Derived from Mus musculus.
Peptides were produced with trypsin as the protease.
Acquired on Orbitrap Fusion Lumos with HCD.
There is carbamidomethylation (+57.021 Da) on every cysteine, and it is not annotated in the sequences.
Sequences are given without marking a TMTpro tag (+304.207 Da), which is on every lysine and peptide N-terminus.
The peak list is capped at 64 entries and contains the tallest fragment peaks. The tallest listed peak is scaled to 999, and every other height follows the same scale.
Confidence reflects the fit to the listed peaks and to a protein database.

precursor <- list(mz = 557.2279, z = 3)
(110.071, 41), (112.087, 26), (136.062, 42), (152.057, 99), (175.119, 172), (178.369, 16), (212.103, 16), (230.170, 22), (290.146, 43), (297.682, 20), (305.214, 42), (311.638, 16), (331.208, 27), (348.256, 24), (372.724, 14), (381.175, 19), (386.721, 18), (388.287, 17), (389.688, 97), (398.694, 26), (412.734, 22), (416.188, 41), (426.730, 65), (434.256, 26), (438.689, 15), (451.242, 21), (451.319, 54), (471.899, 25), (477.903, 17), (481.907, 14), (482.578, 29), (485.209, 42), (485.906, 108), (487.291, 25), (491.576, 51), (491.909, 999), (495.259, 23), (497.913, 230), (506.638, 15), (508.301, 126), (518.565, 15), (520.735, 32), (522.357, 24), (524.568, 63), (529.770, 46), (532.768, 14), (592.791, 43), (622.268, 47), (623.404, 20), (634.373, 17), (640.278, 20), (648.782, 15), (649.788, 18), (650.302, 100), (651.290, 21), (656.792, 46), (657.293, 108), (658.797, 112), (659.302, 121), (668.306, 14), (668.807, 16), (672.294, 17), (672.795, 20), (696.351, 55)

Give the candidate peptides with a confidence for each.
EFDRHS(ph)GS(ph)DR
Match probability: 0.99

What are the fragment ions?
110.07: H immonium
112.09: R-NH3 immonium
175.12: y1
290.15: y2
305.21: tag ion
416.19: y4-H3PO4
426.73: b4 2+
434.26: b1
495.26: b5 2+
524.57: prec-H3PO4 3+
529.77: b6-H3PO4 2+
696.35: b3

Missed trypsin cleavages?
1 (after R4).

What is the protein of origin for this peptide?
SERPINE1 mRNA-binding protein 1 (Serbp1, Q9CY58), residues 192 to 201.

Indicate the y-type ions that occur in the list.
y1 and y2.

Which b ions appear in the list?
b1, b3, b4 and b5.